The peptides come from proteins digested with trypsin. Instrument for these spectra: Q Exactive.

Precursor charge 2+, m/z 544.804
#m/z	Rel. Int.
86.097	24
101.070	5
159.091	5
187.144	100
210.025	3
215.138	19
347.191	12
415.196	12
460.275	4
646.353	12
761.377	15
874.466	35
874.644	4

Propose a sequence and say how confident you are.
TIIDWLAEK - confident

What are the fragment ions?
* 187.144 = a2
* 874.466 = y7
* 86.097 = imm(L/I)
* 215.138 = b2
* 761.377 = y6
* 646.353 = y5
* 347.191 = y3
* 415.196 = int. IDW
* 159.091 = imm(W)
* 460.275 = y4

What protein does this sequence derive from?
Leucine--tRNA ligase (leuS, A0A9R0P7W3), residues 478 to 486.

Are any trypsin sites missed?
No site was missed.

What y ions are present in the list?
y3, y4, y5, y6 and y7.

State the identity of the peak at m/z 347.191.
The signal at m/z 347.191 is annotated y3: the last 3 residues (AEK), charge 1+.